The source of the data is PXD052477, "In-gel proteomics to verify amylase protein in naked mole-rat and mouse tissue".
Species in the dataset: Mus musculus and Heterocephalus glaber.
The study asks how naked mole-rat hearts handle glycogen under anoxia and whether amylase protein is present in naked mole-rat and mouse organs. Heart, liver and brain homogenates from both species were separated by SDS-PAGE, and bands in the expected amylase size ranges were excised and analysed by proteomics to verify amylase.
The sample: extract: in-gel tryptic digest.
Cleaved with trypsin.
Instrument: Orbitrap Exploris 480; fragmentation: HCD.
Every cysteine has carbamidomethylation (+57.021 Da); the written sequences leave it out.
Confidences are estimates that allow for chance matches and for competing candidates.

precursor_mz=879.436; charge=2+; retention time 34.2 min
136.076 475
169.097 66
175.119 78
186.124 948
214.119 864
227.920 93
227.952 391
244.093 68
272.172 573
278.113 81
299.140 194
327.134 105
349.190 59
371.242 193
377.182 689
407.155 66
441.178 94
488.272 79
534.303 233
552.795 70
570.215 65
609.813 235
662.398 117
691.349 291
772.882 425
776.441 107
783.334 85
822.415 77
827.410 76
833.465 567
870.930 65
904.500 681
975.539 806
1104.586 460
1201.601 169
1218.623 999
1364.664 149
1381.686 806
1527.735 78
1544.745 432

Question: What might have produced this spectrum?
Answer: NVYYNEAAGNKYVPR
Estimated confidence: near certain
Other contenders: none in contention

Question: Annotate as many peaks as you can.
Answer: 175.119 = y1, 272.172 = y2, 371.242 = y3, 534.303 = y4, 662.398 = y5, 776.441 = y6, 833.465 = y7, 904.500 = y8, 975.539 = y9, 488.272 = y9^2, 1104.586 = y10, 552.795 = y10^2, 1218.623 = y11, 609.813 = y11^2, 1381.686 = y12, 691.349 = y12^2, 1544.745 = y13, 772.882 = y13^2, 822.415 = y14^2, 214.119 = b2, 377.182 = b3, 783.334 = b6, 1201.601 = y11-NH3, 1364.664 = y12-NH3, 1527.735 = y13-NH3, 186.124 = a2, 349.190 = a3, 870.930 = parent-NH3^2, 244.093 = internal-NE, 278.113 = internal-YN, 299.140 = internal-YY-CO, 327.134 = internal-YY, 407.155 = internal-YNE, 441.178 = internal-YYN, 136.076 = imm(Y)

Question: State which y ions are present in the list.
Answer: y1, y2, y3, y4, y5, y6, y7, y8, y9, y10, y11, y12, y13 and y14.

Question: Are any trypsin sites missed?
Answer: 1 (after K11).

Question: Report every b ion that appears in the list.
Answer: b2, b3 and b6.